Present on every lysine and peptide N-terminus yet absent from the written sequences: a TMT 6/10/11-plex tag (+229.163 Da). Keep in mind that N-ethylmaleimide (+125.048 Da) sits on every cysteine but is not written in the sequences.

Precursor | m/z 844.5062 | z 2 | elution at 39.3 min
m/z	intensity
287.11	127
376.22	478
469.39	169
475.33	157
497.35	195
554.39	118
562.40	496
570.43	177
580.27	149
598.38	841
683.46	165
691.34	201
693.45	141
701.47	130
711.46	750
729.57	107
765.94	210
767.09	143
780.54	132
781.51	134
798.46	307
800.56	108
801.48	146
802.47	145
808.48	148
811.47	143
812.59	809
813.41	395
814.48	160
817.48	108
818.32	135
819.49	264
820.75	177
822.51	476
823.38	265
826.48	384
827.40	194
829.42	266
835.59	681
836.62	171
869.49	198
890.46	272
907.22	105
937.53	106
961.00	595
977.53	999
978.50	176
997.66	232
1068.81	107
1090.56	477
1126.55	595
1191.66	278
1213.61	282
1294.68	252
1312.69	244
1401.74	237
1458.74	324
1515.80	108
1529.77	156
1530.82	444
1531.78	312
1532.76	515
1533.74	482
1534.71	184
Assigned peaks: 977.53 -> y7, 598.38 -> b4, 711.46 -> b5, 835.59 -> precursor-H2O^2, 1126.55 -> b9, 562.40 -> y3, 376.22 -> y1, 1090.56 -> y8, 798.46 -> b6, 1213.61 -> b10, 1191.66 -> y9, 890.46 -> y6, 819.49 -> y5, 1294.68 -> b11-H2O, 1312.69 -> b11, 1401.74 -> y11, 997.66 -> b8, 691.34 -> y4, 869.49 -> b7, 497.35 -> b3, 570.43 -> a4, 978.50 -> y7 M+1, 469.39 -> a3, 683.46 -> a5, 475.33 -> y2, 580.27 -> b4-H2O, 801.48 -> y5-H2O, 693.45 -> b5-H2O, 780.54 -> b6-H2O, 701.47 -> y11^2, 287.11 -> b1
Leading candidate: GPLTISAQESVK [99%]
Modified residues: only the fixed ones | Theoretical neutral mass: 1686.9922 Da | Mass error: +3.4 ppm | Matched intensity: 55% | Bonds covered: 10 of 11 | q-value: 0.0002 | Taxon: Mus musculus

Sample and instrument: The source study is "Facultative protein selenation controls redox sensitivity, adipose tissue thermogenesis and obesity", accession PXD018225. Organism of origin: Mus musculus. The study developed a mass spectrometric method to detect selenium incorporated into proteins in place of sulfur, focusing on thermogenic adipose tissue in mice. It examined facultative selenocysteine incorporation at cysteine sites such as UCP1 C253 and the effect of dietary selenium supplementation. Digestion of the proteins employed trypsin. Peptides were fragmented with CID and the spectra were recorded on LTQ Orbitrap Velos. Expect fragment mass errors of up to 0.5 m/z.